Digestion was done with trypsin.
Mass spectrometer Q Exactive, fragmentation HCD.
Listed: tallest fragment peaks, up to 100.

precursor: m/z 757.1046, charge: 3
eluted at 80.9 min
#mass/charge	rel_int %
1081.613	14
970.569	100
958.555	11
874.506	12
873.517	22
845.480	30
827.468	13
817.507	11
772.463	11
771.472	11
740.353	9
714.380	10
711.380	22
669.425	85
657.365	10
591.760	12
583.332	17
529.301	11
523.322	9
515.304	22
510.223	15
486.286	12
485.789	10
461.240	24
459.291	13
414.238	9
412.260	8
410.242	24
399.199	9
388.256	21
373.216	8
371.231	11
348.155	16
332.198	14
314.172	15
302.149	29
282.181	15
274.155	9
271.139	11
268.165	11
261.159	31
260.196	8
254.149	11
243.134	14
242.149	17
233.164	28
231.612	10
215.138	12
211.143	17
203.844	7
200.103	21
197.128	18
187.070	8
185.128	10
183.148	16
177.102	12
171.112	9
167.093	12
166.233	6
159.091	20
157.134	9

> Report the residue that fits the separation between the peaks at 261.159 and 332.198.
The separation is 71.039, consistent with alanine (A) at residue mass 71.037.

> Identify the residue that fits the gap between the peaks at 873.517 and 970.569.
The difference is 97.052, which corresponds to proline (P), residue mass 97.053.

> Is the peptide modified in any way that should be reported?
None.

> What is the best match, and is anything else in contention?
IFAELLTGLAAAQPGFPLAQLK, 99%

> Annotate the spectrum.
157.134,int. LA-CO
171.112,int. GL
183.148,int. PL-CO
185.128,int. LA
197.128,int. LT-H2O
200.103,int. AQ
211.143,int. PL
215.138,int. LT
233.164,a2
242.149,int. QL
243.134,int. EL
260.196,y2
261.159,b2
271.139,int. AAQ
282.181,int. PLA
302.149,int. PGF
314.172,int. AEL
332.198,b3
348.155,int. FAE
371.231,y3-NH3
388.256,y3
399.199,int. PGFP
410.242,int. PLAQ
459.291,y4
461.240,b4
485.789,y9++
523.322,int. PLAQL
669.425,y6
827.468,b8-H2O
845.480,b8
873.517,y8
958.555,b9
970.569,y9
1081.613,y10-NH3

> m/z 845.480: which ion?
What appears at m/z 845.480 is b8, namely the first 8 residues (IFAELLTG), charge 1+.